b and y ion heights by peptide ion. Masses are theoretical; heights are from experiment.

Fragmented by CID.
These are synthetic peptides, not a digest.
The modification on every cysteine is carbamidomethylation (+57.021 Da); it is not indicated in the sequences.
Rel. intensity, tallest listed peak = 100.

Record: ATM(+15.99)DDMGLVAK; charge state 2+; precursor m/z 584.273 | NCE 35
498.2304 100 <y9^2>
548.7543 51 <y10^2>
995.4536 42 <y9>
848.4182 41 <y8>
317.2183 22 <y3>
950.3958 21 <b9>
487.3239 18 <y5>
218.1499 16 <y2>
618.3643 16 <y6>
851.3274 15 <b8>
733.3913 14 <y7>
550.1813 13 <b5>
1021.4329 10 <b10>
681.2219 8 <b6>
435.1544 6 <b4>
320.1275 5 <b3>
430.3024 4 <y4>
173.0921 3 <b2>
738.2433 3 <b7>
244.1656 2 <y5^2>
424.7128 2 <y8^2>
367.1993 1 <y7^2>
1096.5013 1 <y10>

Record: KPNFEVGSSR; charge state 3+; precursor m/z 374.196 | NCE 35
358.1923 100 <b6^2>
406.2045 100 <y4>
616.3090 59 <b5>
308.6581 37 <b5^2>
487.2664 27 <b4>
349.1830 25 <y3>
253.1401 24 <y5^2>
505.2729 21 <y5>
386.7030 21 <b7^2>
244.1368 20 <b4^2>
203.6059 17 <y4^2>
715.3774 14 <b6>
262.1510 9 <y2>
226.1550 9 <b2>
430.2191 6 <b8^2>
391.1956 4 <y7^2>
175.0951 4 <y3^2>
175.1190 4 <y1>
448.2170 3 <y8^2>
340.1979 2 <b3>
473.7351 2 <b9^2>
772.3988 1 <b7>
317.6614 1 <y6^2>
496.7434 1 <y9^2>
634.3155 1 <y6>
131.5791 1 <y2^2>
113.5811 1 <b2^2>
781.3839 1 <y7>

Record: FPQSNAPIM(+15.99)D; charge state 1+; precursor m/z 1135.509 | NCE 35
645.2991 100 <b6>
491.2170 64 <y4>
855.4359 30 <b8>
562.2542 25 <y5>
1002.4713 23 <b9>
988.4404 14 <y9>
891.3876 13 <y8>
574.2620 10 <b5>
763.3291 9 <y7>
676.2971 7 <y6>
460.2191 4 <b4>
742.3519 2 <b7>
373.1870 2 <b3>
394.1642 1 <y3>

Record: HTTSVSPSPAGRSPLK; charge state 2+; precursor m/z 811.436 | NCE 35
1096.6110 100 <y11>
1009.5789 94 <y10>
738.3837 74 <b15^2>
742.9070 41 <y15^2>
1383.7590 36 <y14>
692.3832 27 <y14^2>
825.4941 26 <y8>
613.2940 21 <b6>
1282.7114 19 <y13>
526.2620 15 <b5>
1265.6233 14 <b13>
657.4042 13 <y6>
1195.6793 13 <y12>
239.1139 10 <b2>
1178.5913 8 <b12>
797.3788 8 <b8>
260.1969 8 <y2>
965.4687 7 <b10>
357.2496 7 <y3>
1484.8068 5 <y15>
340.1616 5 <b3>
912.5261 5 <y9>
444.2816 5 <y4>
427.1936 4 <b4>
728.4413 4 <y7>
633.3153 3 <b13^2>
1475.7601 2 <b15>
600.3828 2 <y5>
598.3433 2 <y12^2>
681.8417 2 <b14^2>
894.4316 2 <b9>
1022.4902 1 <b11>
413.2507 1 <y8^2>
399.1931 1 <b8^2>
483.2380 1 <b10^2>

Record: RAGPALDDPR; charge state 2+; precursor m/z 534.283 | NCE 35
796.3948 100 <b8>
272.1717 75 <y2>
175.1190 4 <y1>
681.3679 2 <b7>
387.1987 1 <y3>
502.2256 1 <y4>
911.4581 1 <y9>
228.1455 1 <b2>
840.4210 1 <y8>
566.3409 1 <b6>
447.2274 1 <b9^2>
893.4476 1 <b9>
456.2327 1 <y9^2>
783.3995 1 <y7>
285.1670 1 <b3>
341.1876 1 <b7^2>
420.7141 1 <y8^2>
686.3468 1 <y6>
382.2197 1 <b4>

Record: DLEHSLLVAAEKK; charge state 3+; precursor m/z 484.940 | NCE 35
546.3246 100 <y5>
612.8510 73 <y11^2>
808.4199 63 <b7>
548.3297 58 <y10^2>
475.2875 51 <y4>
645.3930 37 <y6>
695.3359 27 <b6>
275.2078 27 <y2>
273.6659 24 <y5^2>
404.2504 23 <y3>
404.7136 23 <b7^2>
323.2001 20 <y6^2>
454.2478 20 <b8^2>
907.4883 18 <b8>
229.1183 13 <b2>
379.7422 9 <y7^2>
525.2849 8 <b10^2>
589.8062 7 <b11^2>
758.4771 7 <y7>
978.5255 5 <b9>
489.7664 4 <b9^2>
238.1474 4 <y4^2>
479.8002 4 <y9^2>
348.1716 4 <b6^2>
582.2518 3 <b5>
495.2198 3 <b4>
147.1128 3 <y1>
358.1609 2 <b3>
958.5931 2 <y9>
436.2842 2 <y8^2>
1178.6052 2 <b11>
871.5612 1 <y8>
669.3930 1 <y12^2>
1049.5626 1 <b10>
138.1075 1 <y2^2>